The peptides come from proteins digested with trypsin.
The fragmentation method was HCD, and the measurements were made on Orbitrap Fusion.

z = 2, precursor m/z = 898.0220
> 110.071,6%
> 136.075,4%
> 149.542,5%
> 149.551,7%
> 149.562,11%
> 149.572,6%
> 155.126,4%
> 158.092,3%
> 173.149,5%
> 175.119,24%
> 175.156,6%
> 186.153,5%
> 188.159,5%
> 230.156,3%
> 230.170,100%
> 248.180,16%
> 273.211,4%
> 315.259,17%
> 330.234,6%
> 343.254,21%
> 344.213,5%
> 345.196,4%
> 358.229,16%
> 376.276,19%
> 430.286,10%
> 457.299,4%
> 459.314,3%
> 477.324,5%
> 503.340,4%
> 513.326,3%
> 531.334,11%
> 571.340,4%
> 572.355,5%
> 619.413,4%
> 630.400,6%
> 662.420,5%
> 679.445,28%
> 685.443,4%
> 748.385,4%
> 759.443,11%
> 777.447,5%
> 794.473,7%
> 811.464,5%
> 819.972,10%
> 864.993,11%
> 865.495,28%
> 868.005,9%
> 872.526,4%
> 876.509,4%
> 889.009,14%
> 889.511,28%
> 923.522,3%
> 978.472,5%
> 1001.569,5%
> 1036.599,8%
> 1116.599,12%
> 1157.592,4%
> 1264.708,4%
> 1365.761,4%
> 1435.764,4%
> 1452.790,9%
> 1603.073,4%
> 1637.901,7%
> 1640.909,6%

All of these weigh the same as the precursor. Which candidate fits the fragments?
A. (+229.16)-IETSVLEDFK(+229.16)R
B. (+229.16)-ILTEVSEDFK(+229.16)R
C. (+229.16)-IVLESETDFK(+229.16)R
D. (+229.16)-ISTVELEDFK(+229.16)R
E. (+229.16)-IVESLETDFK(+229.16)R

(+229.16)-ISTVELEDFK(+229.16)R, choice D. b and y ions matched in the spectrum: 11 for A, 9 for B, 7 for C, 16 for D and 7 for E.

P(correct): 99%
Fragment assignments: 175.119 y1 | 679.445 y3 | 794.473 y4 | 923.522 y5 | 1036.599 y6 | 1264.708 y8 | 1365.761 y9 | 1452.790 y10 | 343.254 b1 | 430.286 b2 | 531.334 b3 | 630.400 b4 | 759.443 b5 | 872.526 b6 | 1001.569 b7 | 1116.599 b8 | 158.092 y1-NH3 | 662.420 y3-NH3 | 777.447 y4-NH3 | 1435.764 y10-NH3 | 513.326 b3-H2O | 315.259 a1 | 503.340 a3 | 889.009 parent-H2O(2+) | 889.511 parent-NH3(2+) | 230.170 whole tag